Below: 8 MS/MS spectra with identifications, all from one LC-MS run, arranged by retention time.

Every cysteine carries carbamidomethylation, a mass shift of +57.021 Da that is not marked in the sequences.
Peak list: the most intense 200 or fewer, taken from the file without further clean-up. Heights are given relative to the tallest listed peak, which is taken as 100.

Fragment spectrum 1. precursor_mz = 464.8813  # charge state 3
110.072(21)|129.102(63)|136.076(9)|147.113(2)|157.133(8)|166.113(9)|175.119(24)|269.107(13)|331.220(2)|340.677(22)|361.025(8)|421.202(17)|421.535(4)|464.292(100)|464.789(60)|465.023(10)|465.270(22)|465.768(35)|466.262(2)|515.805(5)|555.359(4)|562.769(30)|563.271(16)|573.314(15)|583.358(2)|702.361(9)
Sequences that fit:
1. MHSELDAYDRR 90%
Elemental formula: C57H89N19O20S | Mass error: -2.2 ppm | Bonds covered: 5 of 10 | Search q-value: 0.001 | Source protein: Transcriptional regulator (AsnC/Lrp family) (PP_5188, Q88CJ3) | Precursor neutral mass: 1391.622 Da
Interpreted peaks:
- y9++, 562.769
- y1, 175.119
- y5++, 340.677
- H immonium, 110.072
- y10+++, 421.202
- y9++ M+1, 563.271
- b2, 269.107
- Y immonium, 136.076
- y2++, 166.113
- y10+++ M+1, 421.535
- y2, 331.220

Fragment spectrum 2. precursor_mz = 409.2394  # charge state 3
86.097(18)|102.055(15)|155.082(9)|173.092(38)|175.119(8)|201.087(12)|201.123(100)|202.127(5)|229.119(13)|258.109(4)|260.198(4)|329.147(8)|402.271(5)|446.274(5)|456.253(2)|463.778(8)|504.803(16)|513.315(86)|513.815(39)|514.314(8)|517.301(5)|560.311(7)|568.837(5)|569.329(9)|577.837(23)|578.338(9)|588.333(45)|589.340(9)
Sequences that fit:
1. AEVRLPNGTIR 99%
Elemental formula: C52H92N18O16 | Mass error: +2.0 ppm | Bonds covered: 7 of 10 | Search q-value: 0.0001 | Source protein: Large ribosomal subunit protein bL9 (rplI, Q88DF1) | Precursor neutral mass: 1224.696 Da
Interpreted peaks:
- internal EV-CO, 201.123
- y9++, 513.315
- y9++ M+1, 513.815
- a2, 173.092
- y10++, 577.837
- L/I immonium, 86.097
- y9-NH3++, 504.803
- E immonium, 102.055
- internal EV, 229.119
- b2, 201.087
- y10-NH3++, 569.329
- y10++ M+1, 578.338
- y9++ M+2, 514.314
- y1, 175.119
- y8++, 463.778
- y5, 560.311
- b10-H2O++, 517.301
- internal EV-CO M+1, 202.127
- y4, 446.274
- y10-H2O++, 568.837
- b4, 456.253

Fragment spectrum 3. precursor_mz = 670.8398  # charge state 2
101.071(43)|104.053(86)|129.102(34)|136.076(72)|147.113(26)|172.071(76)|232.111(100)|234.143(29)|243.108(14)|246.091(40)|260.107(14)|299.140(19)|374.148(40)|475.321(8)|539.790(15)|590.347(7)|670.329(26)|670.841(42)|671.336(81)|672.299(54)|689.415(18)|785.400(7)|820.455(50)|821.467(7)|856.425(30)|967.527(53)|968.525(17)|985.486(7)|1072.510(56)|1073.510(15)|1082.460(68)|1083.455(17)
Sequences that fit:
1. MNQFMVDKLSK 99%
Elemental formula: C58H97N15O17S2 | Mass error: +1.7 ppm | Bonds covered: 8 of 10 | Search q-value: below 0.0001 | Source protein: Gluconate 2-dehydrogenase flavoprotein subunit (PP_3383, Q88HH5) | Precursor neutral mass: 1339.665 Da
Interpreted peaks:
- M immonium, 104.053
- y8, 967.527
- y7, 820.455
- Q immonium, 101.071
- b3, 374.148
- b2, 246.091
- y1-H2O, 129.102
- y2, 234.143
- y1, 147.113
- y6, 689.415
- y8 M+1, 968.525
- internal NQ, 243.108
- y4, 475.321
- y5, 590.347

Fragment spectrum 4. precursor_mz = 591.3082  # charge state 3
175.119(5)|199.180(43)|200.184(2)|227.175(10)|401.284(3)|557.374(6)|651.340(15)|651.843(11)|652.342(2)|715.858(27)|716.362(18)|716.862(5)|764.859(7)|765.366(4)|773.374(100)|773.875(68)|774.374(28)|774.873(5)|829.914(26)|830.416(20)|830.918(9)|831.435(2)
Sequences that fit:
1. LLDEGRAGENCGVLLR 99%
Elemental formula: C73H126N24O25S | Mass error: -1.1 ppm | Bonds covered: 8 of 15 | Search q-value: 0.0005 | Precursor neutral mass: 1770.903 Da
Interpreted peaks:
- y14++, 773.374
- y14++ M+1, 773.875
- a2, 199.180
- y14++ M+2, 774.374
- y13++, 715.858
- y15++, 829.914
- y15++ M+1, 830.416
- y13++ M+1, 716.362
- y12++, 651.340
- y12++ M+1, 651.843
- b2, 227.175
- y15++ M+2, 830.918
- y14-NH3++, 764.859
- y5, 557.374
- y14++ M+3, 774.873
- y1, 175.119
- y13++ M+2, 716.862
- y14-NH3++ M+1, 765.366
- y3, 401.284
- y7, 831.435
- y12++ M+2, 652.342
- a2 M+1, 200.184

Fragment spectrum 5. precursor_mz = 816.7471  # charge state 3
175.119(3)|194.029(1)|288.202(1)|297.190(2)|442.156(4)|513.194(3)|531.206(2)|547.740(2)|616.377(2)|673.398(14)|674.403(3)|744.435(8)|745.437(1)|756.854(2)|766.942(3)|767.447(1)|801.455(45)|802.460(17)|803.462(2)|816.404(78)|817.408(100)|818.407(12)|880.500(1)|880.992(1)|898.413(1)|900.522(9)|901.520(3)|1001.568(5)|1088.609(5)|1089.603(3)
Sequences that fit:
1. ESAGDAPAKAPTTYSTVGAGSQILR 90%
Elemental formula: C104H170N30O38 | Mass error: -4.0 ppm | Bonds covered: 10 of 24 | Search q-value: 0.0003 | Source protein: 3,4-dihydroxy-2-butanone 4-phosphate synthase (ribAB-I, Q88QH7) | Precursor neutral mass: 2447.219 Da
Interpreted peaks:
- y8, 801.455
- y8 M+1, 802.460
- y6, 673.398
- y9, 900.522
- y7, 744.435
- y11, 1088.609
- y10, 1001.568
- b5-H2O, 442.156
- y6 M+1, 674.403
- y9 M+1, 901.520
- y1, 175.119
- b6-H2O, 513.194
- y11 M+1, 1089.603
- y8 M+2, 803.462
- b6, 531.206
- internal PAK, 297.190
- y5, 616.377
- y7 M+1, 745.437
- y2, 288.202

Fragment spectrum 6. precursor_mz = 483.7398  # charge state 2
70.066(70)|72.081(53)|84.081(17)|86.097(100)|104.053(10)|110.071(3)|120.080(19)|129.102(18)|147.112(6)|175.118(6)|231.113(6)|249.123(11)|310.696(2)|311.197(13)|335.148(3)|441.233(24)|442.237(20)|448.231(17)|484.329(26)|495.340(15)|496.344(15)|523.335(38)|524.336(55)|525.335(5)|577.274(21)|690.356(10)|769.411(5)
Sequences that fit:
1. EFLELCR 99%
Elemental formula: C42H67N11O13S | Mass error: +1.0 ppm | Bonds covered: 5 of 6 | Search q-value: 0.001 | Source protein: Transcriptional regulator, LysR family (PP_1637, Q88MD6) | Precursor neutral mass: 965.465 Da
Interpreted peaks:
- L/I immonium, 86.097
- y4, 577.274
- F immonium, 120.080
- y3, 448.231
- a2, 249.123
- y5, 690.356
- y1, 175.118
- y2, 335.148

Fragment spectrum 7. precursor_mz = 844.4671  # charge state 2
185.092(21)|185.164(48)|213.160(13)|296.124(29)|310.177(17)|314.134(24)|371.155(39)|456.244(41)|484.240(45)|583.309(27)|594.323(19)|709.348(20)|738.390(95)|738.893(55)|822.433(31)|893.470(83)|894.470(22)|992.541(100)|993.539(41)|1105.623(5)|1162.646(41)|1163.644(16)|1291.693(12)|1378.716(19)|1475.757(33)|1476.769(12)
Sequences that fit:
1. VLPSEGIVALDNGIYK 99%
Elemental formula: C77H126N18O24 | Mass error: +0.2 ppm | Bonds covered: 11 of 15 | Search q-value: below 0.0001 | Source protein: Acetolactate synthase (PP_1157, Q877U6) | Precursor neutral mass: 1686.920 Da
Interpreted peaks:
- y9, 992.541
- y14++, 738.390
- y8, 893.470
- y14++ M+1, 738.893
- a2, 185.164
- internal PSEGI, 484.240
- y11, 1162.646
- y9 M+1, 993.539
- internal PSEG, 371.155
- y14, 1475.757
- y7, 822.433
- internal PSE-H2O, 296.124
- b6, 583.309
- internal PSE, 314.134
- y8 M+1, 894.470
- internal PS, 185.092
- y6, 709.348
- y13, 1378.716
- y5, 594.323
- y2, 310.177
- y11 M+1, 1163.644
- b2, 213.160
- y14 M+1, 1476.769
- y12, 1291.693
- y10, 1105.623

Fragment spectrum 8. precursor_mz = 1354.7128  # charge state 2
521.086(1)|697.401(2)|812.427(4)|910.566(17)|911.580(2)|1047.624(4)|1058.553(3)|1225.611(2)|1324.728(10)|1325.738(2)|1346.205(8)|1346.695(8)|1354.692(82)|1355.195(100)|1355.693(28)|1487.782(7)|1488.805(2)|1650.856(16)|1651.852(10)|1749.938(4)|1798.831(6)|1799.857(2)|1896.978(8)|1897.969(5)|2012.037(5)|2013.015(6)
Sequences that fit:
1. LKQNNVDFVYYGGYHPELGLILR 90%
Elemental formula: C127H190N32O34 | Mass error: -0.4 ppm | Bonds covered: 8 of 22 | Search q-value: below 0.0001 | Source protein: Branched-chain amino acids ABC transporter-periplasmic leucine binding subunit (livK, Q88NR4) | Precursor neutral mass: 2707.411 Da
Interpreted peaks:
- y8, 910.566
- y14, 1650.856
- y12, 1324.728
- y14 M+1, 1651.852
- precursor-NH3++, 1346.205
- y16, 1896.978
- y13, 1487.782
- b15, 1798.831
- y16 M+1, 1897.969
- y17, 2012.037
- y15, 1749.938
- b7, 812.427
- y9, 1047.624
- b9, 1058.553
- y12 M+1, 1325.738
- y21-NH3++, 1225.611
- b6, 697.401

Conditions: Source species: Pseudomonas putida KT2440. Sample details: strain: PaW85 (KT2440 isogenic); material: whole cells; genotype: wild type; medium: M9 glucose + casamino acids; time: mid-log phase. The peptides come from proteins digested with trypsin. The measurements were made on LTQ Orbitrap XL.